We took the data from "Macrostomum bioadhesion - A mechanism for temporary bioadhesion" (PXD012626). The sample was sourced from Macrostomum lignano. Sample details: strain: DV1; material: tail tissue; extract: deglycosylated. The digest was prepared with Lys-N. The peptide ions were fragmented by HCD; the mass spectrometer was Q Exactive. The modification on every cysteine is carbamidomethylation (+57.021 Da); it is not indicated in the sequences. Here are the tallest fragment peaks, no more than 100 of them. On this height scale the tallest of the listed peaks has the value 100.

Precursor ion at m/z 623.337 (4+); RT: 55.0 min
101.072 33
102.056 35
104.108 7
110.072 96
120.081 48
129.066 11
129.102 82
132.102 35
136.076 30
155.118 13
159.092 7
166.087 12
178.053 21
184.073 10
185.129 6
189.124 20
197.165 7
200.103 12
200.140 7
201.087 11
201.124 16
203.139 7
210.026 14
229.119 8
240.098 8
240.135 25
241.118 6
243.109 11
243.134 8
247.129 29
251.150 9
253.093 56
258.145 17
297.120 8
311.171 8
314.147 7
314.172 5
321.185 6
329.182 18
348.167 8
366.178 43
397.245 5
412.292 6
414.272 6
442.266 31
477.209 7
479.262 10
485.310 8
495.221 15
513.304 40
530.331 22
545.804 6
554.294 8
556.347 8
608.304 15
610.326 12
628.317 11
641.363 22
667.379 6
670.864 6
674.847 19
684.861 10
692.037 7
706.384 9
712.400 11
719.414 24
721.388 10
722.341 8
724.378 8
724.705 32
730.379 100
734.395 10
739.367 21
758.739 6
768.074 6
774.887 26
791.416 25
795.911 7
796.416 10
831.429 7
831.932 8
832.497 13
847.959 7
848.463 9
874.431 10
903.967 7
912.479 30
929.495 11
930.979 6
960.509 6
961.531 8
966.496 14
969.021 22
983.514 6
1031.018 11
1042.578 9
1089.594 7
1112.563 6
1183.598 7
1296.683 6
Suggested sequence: KEALAQAEEERLVNIELHDLLG
Probability correct: 99%
PTMs: none; Calculated mass: 2489.3126 Da; Explained intensity: 46%; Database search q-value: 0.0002; Residues whose order the peaks leave open: K1-E2, E8-R11, L21-G22
Interpreted peaks:
| m/z | ion |
|---|---|
| 189.124 | y2+ +LG |
| 554.294 | y5+ +HDL |
| 667.379 | y6+ +L |
| 796.416 | y7+ +E |
| 721.388 | y19+++ |
| 258.145 | b2+ +KE |
| 329.182 | b3+ +A |
| 442.266 | b4+ +L |
| 513.304 | b5+ +A |
| 641.363 | b6+ +Q |
| 321.185 | b6++ |
| 712.400 | b7+ +A |
| 628.317 | b11++ |
| 684.861 | b12++ +L |
| 734.395 | b13++ +V |
| 791.416 | b14++ +N |
| 847.959 | b15++ +I |
| 912.479 | b16++ +E |
| 969.021 | b17++ +L |
| 692.037 | b18+++ +H |
| 730.379 | b19+++ +D |
| 768.074 | b20+++ +L |
| 240.135 | b2-H2O+ |
| 241.118 | b2-NH3+ |
| 311.171 | b3-H2O+ |
| 903.967 | b16-NH3++ |
| 960.509 | b17-NH3++ |
| 414.272 | a4+ |
| 485.310 | a5+ |
| 314.172 | int(EAL) |
| 366.178 | int(LHD) |
| 479.262 | int(LHDL) |
| 495.221 | int(ELHD) |
| 101.072 | Imm-Q |
| 102.056 | Imm-E |
| 110.072 | Imm-H |
| 848.463 | b15++ iso1 |